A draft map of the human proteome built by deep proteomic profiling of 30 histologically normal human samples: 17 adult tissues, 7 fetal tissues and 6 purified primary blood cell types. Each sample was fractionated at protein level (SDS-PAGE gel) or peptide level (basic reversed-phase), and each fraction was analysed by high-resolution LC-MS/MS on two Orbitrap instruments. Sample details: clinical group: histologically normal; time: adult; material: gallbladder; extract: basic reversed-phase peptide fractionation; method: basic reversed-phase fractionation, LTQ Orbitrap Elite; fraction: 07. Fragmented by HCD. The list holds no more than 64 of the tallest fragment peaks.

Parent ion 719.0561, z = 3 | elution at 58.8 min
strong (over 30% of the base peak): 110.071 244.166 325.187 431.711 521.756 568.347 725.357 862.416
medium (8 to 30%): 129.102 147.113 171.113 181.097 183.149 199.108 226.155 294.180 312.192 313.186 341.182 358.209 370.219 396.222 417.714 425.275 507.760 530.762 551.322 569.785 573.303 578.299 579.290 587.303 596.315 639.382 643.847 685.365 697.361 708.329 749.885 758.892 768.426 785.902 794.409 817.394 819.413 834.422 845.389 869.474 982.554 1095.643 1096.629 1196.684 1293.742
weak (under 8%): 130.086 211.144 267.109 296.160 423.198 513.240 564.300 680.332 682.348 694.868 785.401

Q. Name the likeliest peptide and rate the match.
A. [+43.0058]-RVAPEEHPTLLTEAPLNPK
Estimated confidence: confident
Other possibilities: none

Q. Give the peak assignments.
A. 110.07 imm H; 129.10 y1-H2O; 130.09 y1-NH3; 147.11 y1; 171.11 internal VA; 181.10 internal PT-H2O; 183.15 internal PL-CO; 199.11 internal PT; 211.14 internal PL; 226.16 y2-H2O; 244.17 y2; 267.11 internal EH; 294.18 internal PTL-H2O; 312.19 internal PTL; 325.19 internal PLN; 341.18 y3-NH3; 358.21 y3; 370.22 b3; 396.22 internal APLN; 423.20 b7-NH3^2+; 425.28 internal PTLL; 431.71 b7^2+; 521.76 b9-H2O^2+; 530.76 b9^2+; 551.32 y5-NH3; 568.35 y5; 578.30 b5-H2O; 579.29 b5-NH3; 587.30 b10^2+; 596.32 b5; 639.38 y6; 643.85 b11^2+; 685.37 b12-H2O^2+; 697.36 a6; 708.33 b6-NH3; 725.36 b6; 749.89 b13-H2O^2+; 758.89 b13^2+; 768.43 y7; 785.40 b14-H2O^2+; 785.90 b14-NH3^2+; 794.41 b14^2+; 834.42 b15-NH3^2+; 845.39 b7-NH3; 862.42 b7; 869.47 y8; 982.55 y9; 1095.64 y10; 1196.68 y11; 1293.74 y12

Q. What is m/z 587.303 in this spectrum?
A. Assignment for m/z 587.303: b10^2+, i.e. the first 10 residues (RVAPEEHPTL), charge 2+.